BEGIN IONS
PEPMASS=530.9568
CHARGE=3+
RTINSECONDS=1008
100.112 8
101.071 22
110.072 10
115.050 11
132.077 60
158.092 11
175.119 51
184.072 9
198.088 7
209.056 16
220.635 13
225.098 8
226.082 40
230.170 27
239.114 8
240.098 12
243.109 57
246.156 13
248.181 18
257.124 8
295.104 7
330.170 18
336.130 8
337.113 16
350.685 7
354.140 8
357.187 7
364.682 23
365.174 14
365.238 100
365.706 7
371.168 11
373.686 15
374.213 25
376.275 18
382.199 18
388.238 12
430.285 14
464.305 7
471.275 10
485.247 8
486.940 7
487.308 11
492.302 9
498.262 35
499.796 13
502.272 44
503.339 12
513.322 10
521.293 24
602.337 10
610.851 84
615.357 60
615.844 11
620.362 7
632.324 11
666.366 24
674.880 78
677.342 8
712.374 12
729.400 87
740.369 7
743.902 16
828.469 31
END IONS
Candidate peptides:
* [+229.1629]-NQQYVNLQQAR, 0.99
Modifications: a TMT 6/10/11-plex tag on the N-terminus; Formula: C65[13C]4H112N21[15N]O21; Mass error: +0.6 ppm; Intensity explained: 29%; Observed mass: 1589.849 Da; Order not fixed by the main ion series: N1-Y4
Identified fragments: {"101.07": "imm Q", "158.09": "y1-NH3", "175.12": "y1", "230.17": "intact tag", "246.16": "y2", "357.19": "y3-NH3", "374.21": "y3", "485.25": "y4-NH3", "502.27": "y4", "615.36": "y5", "712.37": "y6-NH3", "729.40": "y6", "828.47": "y7"}

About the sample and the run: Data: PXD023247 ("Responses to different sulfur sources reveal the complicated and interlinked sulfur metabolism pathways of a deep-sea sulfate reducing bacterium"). The biological material was derived from Oceanidesulfovibrio marinus. Sample details: run type: fraction series; strain: CS1; material: cells. Proteins were proteolysed with trypsin. Fragmentation by HCD; spectra measured on Q Exactive Plus.